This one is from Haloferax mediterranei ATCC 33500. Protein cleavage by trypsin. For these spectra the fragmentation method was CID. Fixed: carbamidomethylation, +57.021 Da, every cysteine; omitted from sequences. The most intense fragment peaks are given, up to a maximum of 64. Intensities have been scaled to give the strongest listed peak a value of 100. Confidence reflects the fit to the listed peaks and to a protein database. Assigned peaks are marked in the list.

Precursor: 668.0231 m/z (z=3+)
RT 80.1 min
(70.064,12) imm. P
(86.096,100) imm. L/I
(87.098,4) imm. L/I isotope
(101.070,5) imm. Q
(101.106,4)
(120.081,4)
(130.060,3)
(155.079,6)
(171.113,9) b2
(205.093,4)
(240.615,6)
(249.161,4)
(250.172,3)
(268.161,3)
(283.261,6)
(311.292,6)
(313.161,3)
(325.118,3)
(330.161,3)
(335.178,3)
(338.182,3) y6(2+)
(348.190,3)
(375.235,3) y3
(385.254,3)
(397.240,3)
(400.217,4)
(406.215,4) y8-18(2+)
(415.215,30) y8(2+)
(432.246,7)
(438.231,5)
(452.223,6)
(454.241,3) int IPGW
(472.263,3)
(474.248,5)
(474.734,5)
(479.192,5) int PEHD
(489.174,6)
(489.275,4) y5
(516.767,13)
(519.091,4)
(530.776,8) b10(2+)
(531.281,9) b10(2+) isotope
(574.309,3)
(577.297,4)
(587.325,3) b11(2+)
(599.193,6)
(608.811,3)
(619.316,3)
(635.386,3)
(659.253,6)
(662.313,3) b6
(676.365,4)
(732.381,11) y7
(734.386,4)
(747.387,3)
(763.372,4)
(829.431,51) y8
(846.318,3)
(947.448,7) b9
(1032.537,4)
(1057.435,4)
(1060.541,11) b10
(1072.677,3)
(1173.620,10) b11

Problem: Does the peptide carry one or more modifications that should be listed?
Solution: Modifications to report: none.

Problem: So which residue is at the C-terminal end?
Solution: Arginine, R.

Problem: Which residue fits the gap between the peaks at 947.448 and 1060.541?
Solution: The step is 113.093; leucine or isoleucine (L/I) has residue mass 113.084 and matches it.

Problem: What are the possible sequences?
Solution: LGQPEHDLGLIPGWGGTVR 99%

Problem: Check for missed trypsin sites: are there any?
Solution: The peptide contains none.

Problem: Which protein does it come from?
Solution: enoyl-CoA hydratase (fadB, I3R8E2), residues 529 to 547.